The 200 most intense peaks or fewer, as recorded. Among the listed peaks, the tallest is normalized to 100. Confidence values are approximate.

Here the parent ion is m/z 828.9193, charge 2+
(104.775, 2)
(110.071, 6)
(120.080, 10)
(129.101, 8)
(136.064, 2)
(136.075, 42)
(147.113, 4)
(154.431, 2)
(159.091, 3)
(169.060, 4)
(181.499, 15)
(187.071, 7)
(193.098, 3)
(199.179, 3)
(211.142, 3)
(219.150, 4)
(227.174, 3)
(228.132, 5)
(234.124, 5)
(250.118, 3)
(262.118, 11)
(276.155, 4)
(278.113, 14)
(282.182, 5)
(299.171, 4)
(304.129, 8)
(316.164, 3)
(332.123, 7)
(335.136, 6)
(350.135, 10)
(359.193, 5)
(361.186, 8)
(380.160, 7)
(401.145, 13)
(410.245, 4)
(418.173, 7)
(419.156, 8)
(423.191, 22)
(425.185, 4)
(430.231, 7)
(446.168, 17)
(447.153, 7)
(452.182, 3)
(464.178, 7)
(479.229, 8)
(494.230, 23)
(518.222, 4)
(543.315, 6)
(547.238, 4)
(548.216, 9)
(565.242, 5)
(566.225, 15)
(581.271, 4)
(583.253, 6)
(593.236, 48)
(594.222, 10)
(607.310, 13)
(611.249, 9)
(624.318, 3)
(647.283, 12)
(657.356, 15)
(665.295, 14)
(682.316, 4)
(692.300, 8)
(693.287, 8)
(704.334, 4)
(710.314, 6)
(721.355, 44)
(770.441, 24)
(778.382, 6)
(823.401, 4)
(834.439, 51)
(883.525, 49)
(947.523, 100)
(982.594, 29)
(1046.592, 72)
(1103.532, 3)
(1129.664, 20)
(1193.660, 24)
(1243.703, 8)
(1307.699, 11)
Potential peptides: {"EGYNFVLLNLAM(ox)EK": "near certain"}
Theoretical neutral mass: 1655.8229 Da
Mass error: +0.7 ppm
Cleavages seen: 12 of 13
Protein's organism: Toxoplasma gondii
Ion assignments:
ion	m/z
immonium F	120.080
y1-18	129.101
immonium Y	136.075
y1	147.113
b2-18	169.060
b2	187.071
internal-LL-28	199.179
internal-LL	227.174
internal-LN	228.132
internal-NF-28	234.124
internal-YN-28	250.118
internal-NF	262.118
y2	276.155
internal-YN	278.113
internal-NLA	299.171
b3-18	332.123
internal-GYN	335.136
b3	350.135
y3-64	359.193
internal-NFV	361.186
y3	423.191
internal-YNF	425.185
y4-64	430.231
b4-18	446.168
b4-17	447.153
b4	464.178
y4	494.230
y5-64	543.315
a5	583.253
b5-18	593.236
b5-17	594.222
y5	607.310
b5	611.249
y6-64	657.356
a6	682.316
b6-18	692.300
b6-17	693.287
y6-17	704.334
b6	710.314
y6	721.355
y7-64	770.441
b7	823.401
y7	834.439
y8-64	883.525
y8	947.523
y9-64	982.594
y9	1046.592
y10-64	1129.664
y10	1193.660
y11-64	1243.703
y11	1307.699

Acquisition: The sample was obtained from Toxoplasma gondii ME49. Experimental condition: strain: ME49; extract: in-gel tryptic digest. The protease here was trypsin. For these measurements the instrument was Orbitrap Eclipse.